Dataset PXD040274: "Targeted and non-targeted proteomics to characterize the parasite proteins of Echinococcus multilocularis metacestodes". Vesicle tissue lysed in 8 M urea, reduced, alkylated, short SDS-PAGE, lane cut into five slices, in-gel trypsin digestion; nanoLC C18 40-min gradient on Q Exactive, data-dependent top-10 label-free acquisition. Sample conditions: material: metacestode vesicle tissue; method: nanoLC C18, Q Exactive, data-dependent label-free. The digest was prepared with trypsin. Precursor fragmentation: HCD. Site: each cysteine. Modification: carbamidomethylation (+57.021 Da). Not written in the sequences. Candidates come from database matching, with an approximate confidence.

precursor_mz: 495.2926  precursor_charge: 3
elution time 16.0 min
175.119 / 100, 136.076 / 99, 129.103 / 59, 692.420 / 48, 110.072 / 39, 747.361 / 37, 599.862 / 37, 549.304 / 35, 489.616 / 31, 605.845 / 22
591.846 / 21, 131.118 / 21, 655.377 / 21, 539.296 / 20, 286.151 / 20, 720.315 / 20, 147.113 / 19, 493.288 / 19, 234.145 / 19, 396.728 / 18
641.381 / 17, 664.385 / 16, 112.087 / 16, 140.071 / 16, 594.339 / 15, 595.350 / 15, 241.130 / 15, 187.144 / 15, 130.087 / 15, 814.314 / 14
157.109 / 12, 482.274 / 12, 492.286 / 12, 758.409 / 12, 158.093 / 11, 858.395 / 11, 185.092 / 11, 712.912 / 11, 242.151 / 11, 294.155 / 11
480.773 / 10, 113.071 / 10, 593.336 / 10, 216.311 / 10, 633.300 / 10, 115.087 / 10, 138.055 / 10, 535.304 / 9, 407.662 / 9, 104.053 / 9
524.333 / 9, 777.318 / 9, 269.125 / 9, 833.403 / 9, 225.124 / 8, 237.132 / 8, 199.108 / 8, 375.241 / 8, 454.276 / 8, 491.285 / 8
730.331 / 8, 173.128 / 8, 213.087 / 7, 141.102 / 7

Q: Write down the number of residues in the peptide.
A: Residues: 13.

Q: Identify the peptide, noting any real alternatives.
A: REPVGPRPAHLVR, probability 0.99

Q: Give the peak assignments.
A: 110.072: H immonium; 112.087: R-17 immonium; 157.109: y1-18; 158.093: y1-17; 175.119: y1; 269.125: b2-17; 286.151: b2; 396.728: b7^2; 454.276: a4; 480.773: b9^2; 482.274: b4; 489.616: precursor-17^3; 493.288: y9-17^2; 524.333: y4; 539.296: b5; 549.304: b10^2; 599.862: y11^2; 605.845: b11^2; 655.377: b12^2; 664.385: y12^2; 692.420: y6

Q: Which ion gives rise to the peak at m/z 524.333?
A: m/z 524.333 is assigned as y4, that is, the last 4 residues (HLVR), charge 1+.